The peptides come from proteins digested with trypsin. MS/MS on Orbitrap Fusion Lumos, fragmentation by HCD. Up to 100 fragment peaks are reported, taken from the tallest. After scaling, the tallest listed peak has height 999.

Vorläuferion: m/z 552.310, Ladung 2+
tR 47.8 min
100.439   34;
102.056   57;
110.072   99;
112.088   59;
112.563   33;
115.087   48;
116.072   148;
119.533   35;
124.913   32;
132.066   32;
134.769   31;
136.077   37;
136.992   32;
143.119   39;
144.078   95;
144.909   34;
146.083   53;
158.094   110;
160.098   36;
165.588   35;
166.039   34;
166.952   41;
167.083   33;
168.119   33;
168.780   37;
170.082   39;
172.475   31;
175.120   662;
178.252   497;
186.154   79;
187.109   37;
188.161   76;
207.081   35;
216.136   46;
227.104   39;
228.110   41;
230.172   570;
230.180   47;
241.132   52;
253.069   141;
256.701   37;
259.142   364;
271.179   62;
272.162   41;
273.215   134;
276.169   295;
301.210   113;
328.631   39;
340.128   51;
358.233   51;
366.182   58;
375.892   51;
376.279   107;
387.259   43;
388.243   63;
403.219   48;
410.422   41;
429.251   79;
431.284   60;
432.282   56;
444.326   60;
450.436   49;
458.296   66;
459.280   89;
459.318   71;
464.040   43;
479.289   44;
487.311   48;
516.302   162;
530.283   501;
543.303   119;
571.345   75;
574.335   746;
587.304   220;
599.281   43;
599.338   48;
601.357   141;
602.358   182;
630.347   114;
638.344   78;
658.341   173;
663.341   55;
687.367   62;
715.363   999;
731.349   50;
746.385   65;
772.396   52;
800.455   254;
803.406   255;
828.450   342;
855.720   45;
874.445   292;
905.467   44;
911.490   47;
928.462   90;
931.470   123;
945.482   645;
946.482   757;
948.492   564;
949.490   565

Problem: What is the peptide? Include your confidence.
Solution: (tmt)-AGGDGAGITR, almost certain

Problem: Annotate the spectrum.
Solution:
y1 175.120
y2 276.169
y6 574.335
y8 746.385
y9 803.406
b1 301.210
b2 358.233
b4 530.283
b5 587.304
b6 658.341
b7 715.363
b8 828.450
y1-NH3 158.094
y2-NH3 259.142
y4-NH3 429.251
b9-H2O 911.490
a1 273.215
a3 387.259
a6 630.347
a7 687.367
a8 800.455
prec-H2O²⁺ 543.303
int GIT 272.162
R-NH3 immonium 112.088
cleaved tag 230.172

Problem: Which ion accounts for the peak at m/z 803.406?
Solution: The m/z 803.406 peak is y9, meaning the last 9 residues (GGDGAGITR), charge 1+.

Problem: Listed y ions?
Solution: y1, y2, y6, y8 and y9.

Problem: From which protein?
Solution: FAD-dependent protein C-terminal domain-containing protein (Dhaf_1155, B8G0Z9), residues 447 to 456.

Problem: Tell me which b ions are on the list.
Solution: b1, b2, b4, b5, b6, b7 and b8.